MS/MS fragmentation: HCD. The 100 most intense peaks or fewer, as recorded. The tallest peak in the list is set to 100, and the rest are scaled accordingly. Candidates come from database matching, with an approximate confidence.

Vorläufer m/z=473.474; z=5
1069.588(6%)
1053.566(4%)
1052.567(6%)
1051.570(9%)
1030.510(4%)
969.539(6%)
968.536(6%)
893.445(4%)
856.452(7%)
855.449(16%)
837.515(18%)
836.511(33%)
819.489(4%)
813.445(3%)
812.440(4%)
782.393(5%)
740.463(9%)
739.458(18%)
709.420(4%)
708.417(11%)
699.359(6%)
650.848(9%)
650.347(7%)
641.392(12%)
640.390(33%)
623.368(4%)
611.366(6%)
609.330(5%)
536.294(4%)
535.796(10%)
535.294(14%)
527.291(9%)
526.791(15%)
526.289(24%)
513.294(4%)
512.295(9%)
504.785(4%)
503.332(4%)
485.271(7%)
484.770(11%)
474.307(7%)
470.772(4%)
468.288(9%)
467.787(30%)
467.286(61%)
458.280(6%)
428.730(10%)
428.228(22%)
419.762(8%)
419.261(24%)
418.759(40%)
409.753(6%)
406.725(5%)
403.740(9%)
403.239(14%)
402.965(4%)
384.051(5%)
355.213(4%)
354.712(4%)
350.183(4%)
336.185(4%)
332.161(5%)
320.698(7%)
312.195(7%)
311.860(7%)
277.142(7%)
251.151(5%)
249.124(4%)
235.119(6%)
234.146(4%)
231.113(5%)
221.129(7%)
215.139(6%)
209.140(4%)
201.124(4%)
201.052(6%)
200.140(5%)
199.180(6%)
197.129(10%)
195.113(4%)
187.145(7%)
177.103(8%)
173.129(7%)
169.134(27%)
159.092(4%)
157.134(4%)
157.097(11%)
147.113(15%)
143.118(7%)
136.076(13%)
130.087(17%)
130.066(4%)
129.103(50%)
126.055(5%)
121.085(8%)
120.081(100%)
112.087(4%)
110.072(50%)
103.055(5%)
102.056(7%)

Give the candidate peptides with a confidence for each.
(+43.01)-ILHRYEITFTLPPVHRLSK
Estimated probability: 99%

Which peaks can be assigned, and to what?
imm F 120.081, y8^2+ 467.286, imm H 110.072, a1 129.103, y7^2+ 418.759, y5 640.390, y7 836.511, y8^2+ iso1 467.787, int(PV-CO) 169.134, b8-H2O^2+ 526.289, y7^2+ iso1 419.261, b6^2+ 428.228, y6 739.458, y7 iso1 837.515, y1-NH3 130.087, b6 855.449, y1 147.113, b8-H2O^2+ iso1 526.791, b8^2+ 535.294, imm Y 136.076, y5 iso1 641.392, b1 157.097, b7^2+ 484.770, b6^2+ iso1 428.730, b8^2+ iso1 535.796, int(PV) 197.129, b8-H2O 1051.570, y8^2+ iso2 468.288, b10-H2O^2+ iso1 650.848, y6 iso1 740.463, b8-H2O^2+ iso2 527.291, y7^2+ iso2 419.762, imm F iso1 121.085, y8^3+ 311.860, b10-H2O^2+ 650.347, b7^2+ iso1 485.271, int(IT-CO) 187.145, imm E 102.056, y8^3+ iso1 312.195, int(LS-CO) 173.129, b6 iso1 856.452, int(TF-CO) 221.129, y5^2+ 320.698, b8 1069.588, b8-H2O iso1 1052.567, y8-H2O^2+ 458.280, b7 iso1 969.539, y7-H2O^2+ 409.753, int(IT) 215.139, b7 968.536, int(LH) 251.151, int(TF-H2O) 231.113, int(TF) 249.124, y5-NH3 623.368, int(LS) 201.124, y4 503.332, b8^2+ iso2 536.294, imm R-NH3 112.087, y2 234.146, int(PP) 195.113, b8-H2O iso2 1053.566, y7-NH3 819.489

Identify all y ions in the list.
y1, y2, y4, y5, y6, y7 and y8.